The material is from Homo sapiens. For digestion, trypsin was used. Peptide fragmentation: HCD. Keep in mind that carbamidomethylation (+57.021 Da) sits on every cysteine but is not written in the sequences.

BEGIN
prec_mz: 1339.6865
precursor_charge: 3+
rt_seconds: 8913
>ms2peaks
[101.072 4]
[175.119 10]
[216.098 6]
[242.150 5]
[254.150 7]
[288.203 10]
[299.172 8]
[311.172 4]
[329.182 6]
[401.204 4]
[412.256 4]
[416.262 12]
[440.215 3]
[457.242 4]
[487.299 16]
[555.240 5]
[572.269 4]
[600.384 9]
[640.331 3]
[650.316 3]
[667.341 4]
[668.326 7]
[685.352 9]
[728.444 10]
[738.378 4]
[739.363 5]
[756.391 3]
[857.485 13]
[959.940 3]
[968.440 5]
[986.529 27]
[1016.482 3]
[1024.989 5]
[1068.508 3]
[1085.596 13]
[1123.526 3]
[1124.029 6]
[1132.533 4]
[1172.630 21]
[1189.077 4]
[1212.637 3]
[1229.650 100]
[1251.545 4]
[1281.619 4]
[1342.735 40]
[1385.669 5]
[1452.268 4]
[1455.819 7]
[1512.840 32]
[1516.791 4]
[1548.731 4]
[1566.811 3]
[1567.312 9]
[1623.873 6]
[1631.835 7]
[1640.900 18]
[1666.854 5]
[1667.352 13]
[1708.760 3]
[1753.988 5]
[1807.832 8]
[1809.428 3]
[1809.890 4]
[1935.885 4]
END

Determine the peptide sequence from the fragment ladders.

The precursor appears at m/z 1339.6865 with charge 3+; its neutral mass is 4016.038 Da.

From the C-terminus, the y series, with water plus one proton (19.018) as its origin:
y1 175.119: +156.101 = R
y2 288.203: +113.084 = L/I
y3 416.262: +128.059 = Q
y4 487.299: +71.037 = A
y5 600.384: +113.085 = L/I
y6 728.444: +128.060 = Q
y7 857.485: +129.041 = E
y8 986.529: +129.044 = E
y9 1085.596: +99.067 = V
y10 1172.630: +87.034 = S
y11 1229.650: +57.020 = G
y12 1342.735: +113.085 = L/I
y13 1455.819: +113.084 = L/I
y14 1512.840: +57.021 = G
y15 1640.900: +128.060 = Q
y16 1753.988: +113.088 = L/I
Gap from the last y ion to MH+: 2263.06 = an unresolved gap

b ladder from the N-terminus, baseline proton = 1.007:
b? 401.204: +400.197 = an unresolved gap
b? 572.269: +171.065 = a gap consistent with G + N
b? 685.352: +113.083 = L/I
b? 756.391: +71.039 = A
b? 1385.669: +629.278 = an unresolved gap
b? 1548.731: +163.062 = Y
b? 1708.760: +160.029 = C(+57.02)
b? 1807.832: +99.072 = V
b? 1935.885: +128.053 = Q

b 1935.885 plus y 1753.988 differs from the neutral mass plus two protons by 328.18 = an unresolved gap

Putting the steps together: <400.197><171.065>LA<629.278>YCVQ<328.18>LQGLLGSVEEQLAQLR. This is not a full sequence. Any L could be I.

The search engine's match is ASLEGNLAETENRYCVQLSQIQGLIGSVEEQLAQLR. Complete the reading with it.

ASLE weighs 400.196, for the gap of 400.197.
GN weighs 171.064, for the gap of 171.065.
ETENR weighs 629.277, for the gap of 629.278.
LSQ weighs 328.175, for the gap of 328.18.
Whole peptide: calculated 4016.027 Da, measured 4016.038.

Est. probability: 99%
Fragment annotation: y1 at 175.12; y2 at 288.20; y3 at 416.26; y4 at 487.30; y5 at 600.38; y6 at 728.44; y7 at 857.49; y8 at 986.53; y9 at 1085.60; y10 at 1172.63; y11 at 1229.65; y12 at 1342.74; y13 at 1455.82; y14 at 1512.84; y15 at 1640.90; y16 at 1753.99; y27++ at 1566.81; y29++ at 1666.85; b4 at 401.20; b6 at 572.27; b7 at 685.35; b8 at 756.39; b13 at 1385.67; b14 at 1548.73; b15 at 1708.76; b16 at 1807.83; b17 at 1935.89; b17++ at 968.44; b18++ at 1024.99; b19++ at 1068.51; b20++ at 1132.53; b21++ at 1189.08; b23++ at 1281.62; y15-NH3 at 1623.87; b3-H2O at 254.15; b5-H2O at 440.22; b6-NH3 at 555.24; b7-H2O at 667.34; b7-NH3 at 668.33; b8-H2O at 738.38; b8-NH3 at 739.36; b17-NH3++ at 959.94; b18-NH3++ at 1016.48; b20-H2O++ at 1123.53; b20-NH3++ at 1124.03; int. SQ at 216.10; int. QL at 242.15; int. NLA at 299.17; int. QLS-H2O at 311.17; int. QLS at 329.18; int. IQGL at 412.26; int. QLSQ at 457.24; Imm-Q at 101.07; y27++ iso1 at 1567.31; y29++ iso1 at 1667.35